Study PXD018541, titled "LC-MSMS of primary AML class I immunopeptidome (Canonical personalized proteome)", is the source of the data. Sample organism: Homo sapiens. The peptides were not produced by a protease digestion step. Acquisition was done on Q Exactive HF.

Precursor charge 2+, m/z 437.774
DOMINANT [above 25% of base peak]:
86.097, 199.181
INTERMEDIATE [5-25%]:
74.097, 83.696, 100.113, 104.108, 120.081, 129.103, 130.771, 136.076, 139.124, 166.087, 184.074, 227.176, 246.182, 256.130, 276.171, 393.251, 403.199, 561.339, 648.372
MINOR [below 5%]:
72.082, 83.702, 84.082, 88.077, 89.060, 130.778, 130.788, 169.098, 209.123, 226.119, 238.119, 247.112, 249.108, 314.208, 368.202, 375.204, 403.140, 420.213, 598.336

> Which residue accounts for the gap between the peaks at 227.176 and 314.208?
Gap 87.032: serine (S), residue mass 87.032.

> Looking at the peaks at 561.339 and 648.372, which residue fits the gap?
The distance between the peaks is 87.033, which fits the residue mass of serine (S), 87.032.

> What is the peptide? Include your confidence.
ILSPAFKV, probability 85%

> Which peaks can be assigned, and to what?
72.08 is Imm-V, 84.08 is Imm-K-NH3, 86.10 is Imm-L/I, 120.08 is Imm-F, 169.10 is internal PA, 199.18 is a2, 227.18 is b2, 238.12 is internal SPA-H2O, 246.18 is y2, 256.13 is internal SPA, 276.17 is internal FK, 314.21 is b3, 393.25 is y3, 403.20 is internal SPAF, 561.34 is y5, 648.37 is y6